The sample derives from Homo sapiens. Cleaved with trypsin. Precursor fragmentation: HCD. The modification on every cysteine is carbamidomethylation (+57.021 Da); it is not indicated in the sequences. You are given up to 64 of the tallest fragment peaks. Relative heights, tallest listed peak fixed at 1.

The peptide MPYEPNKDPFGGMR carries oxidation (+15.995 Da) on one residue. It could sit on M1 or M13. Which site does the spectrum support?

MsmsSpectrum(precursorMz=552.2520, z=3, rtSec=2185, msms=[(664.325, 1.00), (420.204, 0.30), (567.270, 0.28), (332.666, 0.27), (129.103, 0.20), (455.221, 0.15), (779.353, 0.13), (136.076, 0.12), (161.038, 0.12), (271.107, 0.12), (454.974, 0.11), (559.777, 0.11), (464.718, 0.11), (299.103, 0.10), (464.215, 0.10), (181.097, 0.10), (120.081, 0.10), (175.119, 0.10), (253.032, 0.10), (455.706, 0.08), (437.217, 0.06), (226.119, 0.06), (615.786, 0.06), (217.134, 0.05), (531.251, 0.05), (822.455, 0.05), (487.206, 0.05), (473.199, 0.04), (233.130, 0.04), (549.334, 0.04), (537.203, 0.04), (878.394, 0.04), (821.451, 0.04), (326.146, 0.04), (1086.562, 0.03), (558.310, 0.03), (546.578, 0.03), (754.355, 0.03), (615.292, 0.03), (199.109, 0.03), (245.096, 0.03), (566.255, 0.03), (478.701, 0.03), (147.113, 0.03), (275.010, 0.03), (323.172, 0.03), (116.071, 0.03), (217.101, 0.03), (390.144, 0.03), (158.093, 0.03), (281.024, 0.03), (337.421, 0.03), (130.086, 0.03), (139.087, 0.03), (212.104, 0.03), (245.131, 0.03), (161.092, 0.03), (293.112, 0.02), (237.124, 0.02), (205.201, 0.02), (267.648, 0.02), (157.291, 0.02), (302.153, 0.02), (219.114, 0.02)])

Ion evidence (y(4) at 420.204, y(5) at 567.270 and y(6) at 664.325) fits M1, not M13. The answer is M1, corresponding to M[Oxidation]PYEPNKDPFGGMR.

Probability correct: 0.99
Assigned peaks:
F immonium: 120.081
Y immonium: 136.076
y(1)-17: 158.093
y(1): 175.119
b(2)-64: 181.097
internal-PN: 212.104
a(2): 217.101
internal-PF-28: 217.134
b(2): 245.096
internal-PF: 245.131
internal-YE: 293.112
y(6)^2: 332.666
y(4): 420.204
b(8)-18^2: 487.206
b(4): 537.203
precursor-17^3: 546.578
y(10)^2: 559.777
y(5): 567.270
y(11)-18^2: 615.292
y(11)-17^2: 615.786
y(6): 664.325
y(13)^2: 754.355
y(7): 779.353